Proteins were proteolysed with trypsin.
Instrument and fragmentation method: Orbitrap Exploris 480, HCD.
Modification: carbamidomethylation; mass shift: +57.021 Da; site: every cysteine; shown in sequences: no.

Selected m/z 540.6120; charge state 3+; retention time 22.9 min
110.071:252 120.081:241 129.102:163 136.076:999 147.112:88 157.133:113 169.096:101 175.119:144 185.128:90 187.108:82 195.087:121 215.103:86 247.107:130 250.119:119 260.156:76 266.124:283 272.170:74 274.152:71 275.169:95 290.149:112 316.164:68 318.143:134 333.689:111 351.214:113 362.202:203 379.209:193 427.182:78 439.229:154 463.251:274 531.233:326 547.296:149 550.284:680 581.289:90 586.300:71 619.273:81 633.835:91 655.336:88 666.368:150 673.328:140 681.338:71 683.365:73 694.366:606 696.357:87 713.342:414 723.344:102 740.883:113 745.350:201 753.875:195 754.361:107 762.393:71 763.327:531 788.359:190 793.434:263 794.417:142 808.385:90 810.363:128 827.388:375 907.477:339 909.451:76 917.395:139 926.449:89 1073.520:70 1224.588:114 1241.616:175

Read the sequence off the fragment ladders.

Since the precursor at m/z 540.6120 has charge 3+, its neutral mass is 1618.814 Da.

y fragments, read from the C-terminus, starting with one water and one proton (19.018):
y1 147.112: +128.094 = K
y2 275.169: +128.057 = Q
y3 362.202: +87.033 = S
y4 463.251: +101.049 = T
y5 550.284: +87.033 = S
y6 713.342: +163.058 = Y
y7 827.388: +114.046 = N
y8 926.449: +99.061 = V
y9 1073.520: +147.071 = F
y11 1241.616: +168.096 = a gap that may be A + P (this step gives no order)
Remaining mass between the last y ion and MH+: 378.21 = a gap (residues unknown)

For the b series, read from the N-terminus and start from a proton (1.007):
b2 185.128: +184.121 = a gap that may be A + L/I (this step gives no order)
b4 379.209: +194.081 = a gap that may be G + H (this step gives no order)
b6 547.296: +168.087 = a gap that may be A + P (this step gives no order)
b7 694.366: +147.070 = F
b8 793.434: +99.068 = V
b9 907.477: +114.043 = N

Combined: <gap 184.121><gap 194.081><gap 168.087>FVNYSTSQK. These steps give only the mass of each gap.

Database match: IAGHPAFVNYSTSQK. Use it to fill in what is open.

184.121: IA, 184.121 by calculation
194.081: GH, 194.080 by calculation
168.087: PA, 168.090 by calculation
Peptide mass: 1618.810 Da (calculated).

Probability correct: 0.99
Assigned peaks:
147.112,y1
275.169,y2
362.202,y3
463.251,y4
550.284,y5
713.342,y6
827.388,y7
926.449,y8
1073.520,y9
1241.616,y11
753.875,y14²⁺
185.128,b2
379.209,b4
547.296,b6
274.152,b6²⁺
694.366,b7
793.434,b8
907.477,b9
673.328,b13²⁺
129.102,y1-H2O
810.363,y7-NH3
1224.588,y11-NH3
745.350,y14-NH3²⁺
157.133,a2
351.214,a4
666.368,a7
169.096,internal-PA
195.087,internal-GH
266.124,internal-AGH
316.164,internal-PAF
110.071,imm H
120.081,imm F
136.076,imm Y